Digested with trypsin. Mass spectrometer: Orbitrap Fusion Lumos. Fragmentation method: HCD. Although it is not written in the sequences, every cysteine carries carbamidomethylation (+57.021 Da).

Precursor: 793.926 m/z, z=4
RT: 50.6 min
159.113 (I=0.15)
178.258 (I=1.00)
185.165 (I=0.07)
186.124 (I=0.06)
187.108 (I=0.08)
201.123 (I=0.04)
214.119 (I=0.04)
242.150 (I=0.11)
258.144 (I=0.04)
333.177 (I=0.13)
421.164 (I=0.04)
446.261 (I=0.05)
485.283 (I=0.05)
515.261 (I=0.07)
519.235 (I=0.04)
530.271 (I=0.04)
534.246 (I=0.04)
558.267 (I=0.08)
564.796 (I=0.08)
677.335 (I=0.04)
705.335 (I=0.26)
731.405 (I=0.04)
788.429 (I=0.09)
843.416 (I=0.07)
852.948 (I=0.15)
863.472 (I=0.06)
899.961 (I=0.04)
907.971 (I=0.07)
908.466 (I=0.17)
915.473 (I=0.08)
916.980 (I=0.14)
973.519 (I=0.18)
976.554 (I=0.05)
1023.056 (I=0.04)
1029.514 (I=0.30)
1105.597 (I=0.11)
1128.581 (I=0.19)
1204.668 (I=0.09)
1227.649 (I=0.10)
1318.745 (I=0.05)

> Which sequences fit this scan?
SVYAHFPINVVIQENGSLVEIRNFLGEK 99%

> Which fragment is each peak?
333.18 -> y3, 446.26 -> y4, 863.47 -> y7, 976.55 -> y8, 1105.60 -> y9, 1204.67 -> y10, 731.41 -> y13^2, 788.43 -> y14^2, 852.95 -> y15^2, 916.98 -> y16^2, 973.52 -> y17^2, 1023.06 -> y18^2, 187.11 -> b2, 558.27 -> b5, 705.34 -> b6, 915.47 -> b8, 1029.51 -> b9, 515.26 -> b9^2, 1128.58 -> b10, 564.80 -> b10^2, 1227.65 -> b11, 258.14 -> y2-H2O, 907.97 -> y16-H2O^2, 908.47 -> y16-NH3^2, 159.11 -> a2, 530.27 -> a5, 677.34 -> a6, 186.12 -> int(NV-CO), 201.12 -> int(SL), 214.12 -> int(NV), 242.15 -> int(IQ), 519.24 -> int(YAHF)

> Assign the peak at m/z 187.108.
The peak at m/z 187.108 is b2: the first 2 residues (SV), charge 1+.

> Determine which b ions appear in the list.
b2, b5, b6, b8, b9, b10 and b11.

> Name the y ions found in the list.
y3, y4, y7, y8, y9, y10, y13, y14, y15, y16, y17 and y18.